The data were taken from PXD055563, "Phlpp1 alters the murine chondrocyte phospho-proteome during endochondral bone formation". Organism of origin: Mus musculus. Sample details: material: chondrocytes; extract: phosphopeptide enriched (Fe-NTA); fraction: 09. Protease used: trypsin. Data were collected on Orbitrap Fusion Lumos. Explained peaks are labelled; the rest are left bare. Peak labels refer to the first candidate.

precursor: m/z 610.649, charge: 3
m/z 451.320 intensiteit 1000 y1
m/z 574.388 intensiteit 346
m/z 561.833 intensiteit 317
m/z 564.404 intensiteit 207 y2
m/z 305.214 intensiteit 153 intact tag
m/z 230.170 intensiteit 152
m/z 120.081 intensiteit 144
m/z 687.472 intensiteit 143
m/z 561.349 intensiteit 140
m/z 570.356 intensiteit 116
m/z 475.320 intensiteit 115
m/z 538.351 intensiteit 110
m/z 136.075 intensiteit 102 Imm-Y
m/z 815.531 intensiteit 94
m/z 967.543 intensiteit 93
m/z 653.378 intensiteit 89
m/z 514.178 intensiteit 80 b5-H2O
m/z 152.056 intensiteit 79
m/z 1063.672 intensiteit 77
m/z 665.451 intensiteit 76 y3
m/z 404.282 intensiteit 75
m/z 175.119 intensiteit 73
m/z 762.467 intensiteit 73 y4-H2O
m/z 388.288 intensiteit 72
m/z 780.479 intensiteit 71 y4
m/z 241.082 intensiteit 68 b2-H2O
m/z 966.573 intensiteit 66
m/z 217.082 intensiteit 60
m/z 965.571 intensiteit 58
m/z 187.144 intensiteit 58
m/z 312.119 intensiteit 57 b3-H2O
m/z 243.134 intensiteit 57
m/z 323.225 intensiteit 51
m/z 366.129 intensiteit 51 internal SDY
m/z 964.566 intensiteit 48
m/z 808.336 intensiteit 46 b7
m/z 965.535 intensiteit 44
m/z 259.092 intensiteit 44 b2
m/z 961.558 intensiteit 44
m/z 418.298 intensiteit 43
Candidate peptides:
#1 EEASDYLELDTIK[TMTpro] (0.99)
Modifications: a TMTpro tag on K13; Elemental formula: C74[13C]7H129N15[15N]2O30; Explained intensity: 42%; From protein: Endoplasmin (Hsp90b1, P08113); Organism: Mus musculus; Observed mass: 1828.925 Da; Stretches of unproven order: A3-L7, E8-L9